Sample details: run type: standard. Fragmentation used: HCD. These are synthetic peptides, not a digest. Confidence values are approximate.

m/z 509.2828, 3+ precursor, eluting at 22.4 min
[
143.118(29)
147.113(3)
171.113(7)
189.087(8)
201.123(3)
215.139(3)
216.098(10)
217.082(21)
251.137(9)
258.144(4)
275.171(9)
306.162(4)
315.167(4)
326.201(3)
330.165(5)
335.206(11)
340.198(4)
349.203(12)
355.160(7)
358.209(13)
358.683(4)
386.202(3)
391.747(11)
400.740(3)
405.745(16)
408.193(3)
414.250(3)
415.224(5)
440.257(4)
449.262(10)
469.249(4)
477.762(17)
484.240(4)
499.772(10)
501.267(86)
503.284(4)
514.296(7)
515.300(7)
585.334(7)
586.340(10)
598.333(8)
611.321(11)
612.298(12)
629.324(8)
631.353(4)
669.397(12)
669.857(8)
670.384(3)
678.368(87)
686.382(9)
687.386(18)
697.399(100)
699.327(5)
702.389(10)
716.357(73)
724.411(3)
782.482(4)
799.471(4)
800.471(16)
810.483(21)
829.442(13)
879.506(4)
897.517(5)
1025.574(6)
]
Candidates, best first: {"GISRPSVISQPEQK": 0.99}
Modified residues: none
Formula: C65H112N20O22
Precursor mass error: +0.4 ppm
Intensity explained: 72%
Backbone bonds with an ion: 10 of 13
Peak identities: 143.118 is a2 | 147.113 is y1 | 171.113 is b2 | 201.123 is int(IS) | 216.098 is int(SQ) | 251.137 is y4++ | 258.144 is b3 | 275.171 is y2 | 306.162 is y5-H2O++ | 315.167 is y5++ | 340.198 is b7-H2O++ | 349.203 is b7++ | 355.160 is int(QPE) | 358.683 is y6++ | 386.202 is y3-H2O | 405.745 is b8++ | 414.250 is b4 | 415.224 is y7++ | 440.257 is b9-H2O++ | 449.262 is b9++ | 484.240 is y4-NH3 | 501.267 is y4 | 503.284 is precursor-H2O+++ | 598.333 is b6 | 612.298 is y5-NH3 | 629.324 is y5 | 669.857 is y12-NH3++ | 678.368 is y12++ | 697.399 is b7 | 699.327 is y6-NH3 | 716.357 is y6 | 810.483 is b8 | 829.442 is y7 | 879.506 is b9-H2O | 897.517 is b9 | 1025.574 is b10